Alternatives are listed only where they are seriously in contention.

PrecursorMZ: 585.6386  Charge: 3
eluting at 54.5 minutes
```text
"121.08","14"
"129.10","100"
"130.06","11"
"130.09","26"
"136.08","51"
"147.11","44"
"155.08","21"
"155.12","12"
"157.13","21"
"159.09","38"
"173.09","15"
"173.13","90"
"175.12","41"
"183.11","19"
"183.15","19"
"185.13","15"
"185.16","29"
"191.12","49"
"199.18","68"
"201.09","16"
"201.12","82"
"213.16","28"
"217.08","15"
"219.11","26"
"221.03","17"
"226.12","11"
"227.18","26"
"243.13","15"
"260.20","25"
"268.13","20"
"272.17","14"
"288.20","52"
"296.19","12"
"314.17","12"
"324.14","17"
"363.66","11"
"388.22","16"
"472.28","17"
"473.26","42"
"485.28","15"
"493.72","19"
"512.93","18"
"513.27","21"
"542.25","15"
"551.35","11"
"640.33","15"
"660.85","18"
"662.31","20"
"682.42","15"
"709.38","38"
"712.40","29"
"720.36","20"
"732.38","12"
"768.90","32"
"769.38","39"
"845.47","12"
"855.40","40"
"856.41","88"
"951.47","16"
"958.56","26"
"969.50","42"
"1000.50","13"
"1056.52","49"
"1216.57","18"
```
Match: FAPGWNRDYPPPPLK
Chance of being right: 90%
PTMs: none
Elemental formula: C85H119N21O20
Calculated mass: 1753.8940 Da
Mass error: -0.0 ppm
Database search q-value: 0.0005
Protein's organism: Homo sapiens
Precursor neutral mass: 1753.894 Da
Fragment assignments:
```text
"121.08","14" (unknown)
"129.10","100" (y1-H2O)
"130.06","11" (unknown)
"130.09","26" (y1-NH3)
"136.08","51" (Imm-Y)
"147.11","44" (y1)
"155.08","21" (unknown)
"155.12","12" (unknown)
"157.13","21" (unknown)
"159.09","38" (Imm-W)
"173.09","15" (unknown)
"173.13","90" (unknown)
"175.12","41" (unknown)
"183.11","19" (unknown)
"183.15","19" (unknown)
"185.13","15" (unknown)
"185.16","29" (unknown)
"191.12","49" (a2)
"199.18","68" (unknown)
"201.09","16" (unknown)
"201.12","82" (unknown)
"213.16","28" (unknown)
"217.08","15" (unknown)
"219.11","26" (b2)
"221.03","17" (unknown)
"226.12","11" (unknown)
"227.18","26" (unknown)
"243.13","15" (unknown)
"260.20","25" (y2)
"268.13","20" (unknown)
"272.17","14" (unknown)
"288.20","52" (unknown)
"296.19","12" (unknown)
"314.17","12" (unknown)
"324.14","17" (unknown)
"363.66","11" (unknown)
"388.22","16" (unknown)
"472.28","17" (unknown)
"473.26","42" (unknown)
"485.28","15" (unknown)
"493.72","19" (unknown)
"512.93","18" (y13(3+))
"513.27","21" (y13(3+) iso1)
"542.25","15" (unknown)
"551.35","11" (y5)
"640.33","15" (unknown)
"660.85","18" (unknown)
"662.31","20" (unknown)
"682.42","15" (unknown)
"709.38","38" (unknown)
"712.40","29" (unknown)
"720.36","20" (unknown)
"732.38","12" (unknown)
"768.90","32" (y13(2+))
"769.38","39" (unknown)
"845.47","12" (unknown)
"855.40","40" (unknown)
"856.41","88" (unknown)
"951.47","16" (unknown)
"958.56","26" (unknown)
"969.50","42" (unknown)
"1000.50","13" (unknown)
"1056.52","49" (unknown)
"1216.57","18" (unknown)
```

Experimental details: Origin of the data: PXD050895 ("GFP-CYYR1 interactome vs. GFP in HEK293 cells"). Derived from Homo sapiens. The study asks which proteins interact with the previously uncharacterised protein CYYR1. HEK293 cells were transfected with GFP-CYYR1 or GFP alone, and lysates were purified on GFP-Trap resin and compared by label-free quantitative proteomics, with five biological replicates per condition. Sample conditions: strain: HEK293; material: cell lysate; extract: GFP-Trap affinity pull-down. The proteins had been digested by trypsin. The peptide ions were fragmented by HCD; the mass spectrometer was Q Exactive HF-X.